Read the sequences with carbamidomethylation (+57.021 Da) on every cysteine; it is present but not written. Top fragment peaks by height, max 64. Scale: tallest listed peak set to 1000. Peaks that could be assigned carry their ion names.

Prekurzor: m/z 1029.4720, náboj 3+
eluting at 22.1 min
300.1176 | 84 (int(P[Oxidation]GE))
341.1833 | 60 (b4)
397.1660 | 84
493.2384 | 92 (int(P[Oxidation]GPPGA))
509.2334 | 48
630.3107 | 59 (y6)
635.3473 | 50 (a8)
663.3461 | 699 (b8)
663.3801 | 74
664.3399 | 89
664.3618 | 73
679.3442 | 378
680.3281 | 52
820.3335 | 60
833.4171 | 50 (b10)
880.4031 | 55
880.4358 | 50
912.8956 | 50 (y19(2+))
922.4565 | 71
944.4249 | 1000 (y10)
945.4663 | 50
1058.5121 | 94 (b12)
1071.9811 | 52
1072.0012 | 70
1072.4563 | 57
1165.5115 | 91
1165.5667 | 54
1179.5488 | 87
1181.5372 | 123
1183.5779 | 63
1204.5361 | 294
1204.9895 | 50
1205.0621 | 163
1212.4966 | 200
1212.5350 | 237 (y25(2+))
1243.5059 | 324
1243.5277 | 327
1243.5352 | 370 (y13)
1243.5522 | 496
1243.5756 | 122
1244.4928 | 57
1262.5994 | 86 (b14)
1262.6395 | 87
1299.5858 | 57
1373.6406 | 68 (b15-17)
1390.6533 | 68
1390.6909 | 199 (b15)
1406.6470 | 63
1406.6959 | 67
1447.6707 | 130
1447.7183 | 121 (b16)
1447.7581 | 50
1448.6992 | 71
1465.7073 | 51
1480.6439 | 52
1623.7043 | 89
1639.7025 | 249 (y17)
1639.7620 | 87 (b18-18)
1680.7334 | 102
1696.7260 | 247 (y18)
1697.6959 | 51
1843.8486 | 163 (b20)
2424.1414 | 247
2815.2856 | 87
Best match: GLP[Oxidation]GPPGAP[Oxidation]GPQGFQGPP[Oxidation]GEP[Oxidation]GEP[Oxidation]GGSGPM[Oxidation]GPR
Confidence: very low
Could also be: GLP[Oxidation]GPP[Oxidation]GAPGPQGFQGPP[Oxidation]GEP[Oxidation]GEP[Oxidation]GGSGPM[Oxidation]GPR, very low; GLP[Oxidation]GPP[Oxidation]GAPGPQGFQGPP[Oxidation]GEP[Oxidation]GEP[Oxidation]GGSGP[Oxidation]MGPR, very low; GLP[Oxidation]GPP[Oxidation]GAPGPQGFQGPP[Oxidation]GEP[Oxidation]GEP[Oxidation]GGSGPMGP[Oxidation]R, very low

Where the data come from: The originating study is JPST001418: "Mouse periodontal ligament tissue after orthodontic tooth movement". Sample origin: Mus musculus. Proteolysis: trypsin. Acquisition was done on TripleTOF 5600.